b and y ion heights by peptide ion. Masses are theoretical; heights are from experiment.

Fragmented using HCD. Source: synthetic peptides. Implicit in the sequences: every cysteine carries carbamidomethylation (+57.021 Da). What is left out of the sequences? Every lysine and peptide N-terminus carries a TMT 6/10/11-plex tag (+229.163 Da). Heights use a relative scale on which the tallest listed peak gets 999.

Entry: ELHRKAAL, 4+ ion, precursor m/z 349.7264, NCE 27
(132.102,160) = y1, (203.139,30) = y2, (255.824,50) = b4+++, (308.870,60) = y6+++, (346.564,90) = y7+++, (359.213,280) = b1
(374.910,110) = b5+++, (394.271,200) = y5++, (398.589,400) = b6+++, (422.268,999) = b7+++, (462.801,220) = y6++, (472.297,60) = b2
(519.343,30) = y7++

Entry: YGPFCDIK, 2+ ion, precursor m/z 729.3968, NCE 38
(376.276,639) = y1, (393.234,599) = b1, (450.255,370) = b2, (489.360,999) = y2, (504.773,20) = y6++, (533.284,10) = y7++
(547.308,30) = b3, (604.387,160) = y3, (694.376,100) = b4, (764.417,180) = y4, (854.407,50) = b5, (911.486,60) = y5
(969.434,450) = b6, (1008.539,150) = y6, (1065.560,290) = y7, (1082.518,60) = b7

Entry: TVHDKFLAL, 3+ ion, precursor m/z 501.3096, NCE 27
(132.102,571) = y1, (203.139,713) = y2, (284.176,856) = b3++, (341.690,999) = b4++, (430.286,571) = b2, (520.319,999) = b5++
(593.853,999) = b6++, (650.395,713) = b7++, (685.913,428) = b8++

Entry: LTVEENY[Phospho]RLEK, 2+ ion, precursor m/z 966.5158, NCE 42
(343.254,999) = b1, (376.276,669) = y1, (444.302,839) = b2, (505.318,250) = y2, (543.370,400) = b3, (618.402,240) = y3
(657.818,60) = b8++, (672.413,400) = b4, (801.456,240) = b5, (915.498,100) = b6, (1131.576,90) = y6, (1314.629,50) = b8

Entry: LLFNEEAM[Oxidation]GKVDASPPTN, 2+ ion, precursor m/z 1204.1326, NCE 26
(331.161,37) = y3, (343.254,74) = b1, (428.214,999) = y4, (456.338,86) = b2, (515.246,49) = y5, (603.407,62) = b3
(717.450,37) = b4, (804.447,49) = b10++, (846.492,37) = b5, (853.981,74) = b11++, (911.495,617) = b12++, (947.013,123) = b13++
(975.535,74) = b6, (990.529,542) = b14++, (1039.056,49) = b15++, (1046.572,37) = b7, (1138.106,136) = b17++, (1193.607,37) = b8
(1214.658,37) = y10, (1980.051,37) = b14

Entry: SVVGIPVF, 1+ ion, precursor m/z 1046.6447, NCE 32
(317.202,100) = b1, (362.207,50) = y3, (416.271,210) = b2, (515.339,240) = b3, (572.361,999) = b4, (685.445,689) = b5
(782.497,20) = b6, (881.566,20) = b7

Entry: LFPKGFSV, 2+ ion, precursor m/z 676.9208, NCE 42
(205.118,30) = y2, (343.254,999) = b1, (472.820,70) = b4++, (490.323,549) = b2, (501.331,80) = b5++, (574.865,60) = b6++
(587.375,20) = b3, (618.381,40) = b7++, (766.466,80) = y5, (863.519,509) = y6, (1010.587,150) = y7

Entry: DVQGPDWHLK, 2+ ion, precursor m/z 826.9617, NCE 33
(345.197,529) = b1, (376.276,764) = y1, (444.266,411) = b2, (489.360,588) = y2, (572.324,529) = b3, (582.785,118) = b8++
(626.419,353) = y3, (629.346,294) = b4, (654.867,118) = y9++, (812.498,823) = y4, (841.425,999) = b6, (1024.578,176) = y6
(1027.505,176) = b7, (1081.599,353) = y7, (1164.564,294) = b8, (1277.648,118) = b9, (1308.726,118) = y9

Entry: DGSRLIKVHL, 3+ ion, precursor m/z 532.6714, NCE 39
(132.102,42) = y1, (269.161,457) = y2, (323.180,181) = b4++, (345.197,999) = b1, (368.229,64) = y3, (379.722,21) = b5++
(402.219,42) = b2, (419.789,21) = y5++, (436.264,21) = b6++, (614.893,42) = b7++, (626.409,723) = y9++, (645.352,32) = b4
(725.487,85) = y4, (838.571,64) = y5, (871.520,42) = b6, (951.655,42) = y6

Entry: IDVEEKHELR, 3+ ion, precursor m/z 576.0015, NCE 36
(175.119,699) = y1, (288.203,999) = y2, (343.254,130) = b1, (417.246,50) = y3, (456.285,190) = y5++, (458.281,519) = b2
(520.806,210) = y6++, (554.305,80) = y4, (585.327,50) = y7++, (586.850,370) = b6++, (634.862,579) = y8++, (655.379,310) = b7++
(686.392,150) = b4, (692.375,250) = y9++, (719.901,949) = b8++, (776.443,360) = b9++, (815.435,130) = b5, (911.562,20) = y5
(1040.605,20) = y6, (1169.648,20) = y7, (1383.743,20) = y9

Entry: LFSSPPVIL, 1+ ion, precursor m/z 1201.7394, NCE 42
(245.186,100) = y2, (343.254,999) = b1, (441.307,50) = y4, (490.323,569) = b2, (538.360,80) = y5, (577.355,390) = b3
(664.387,130) = b4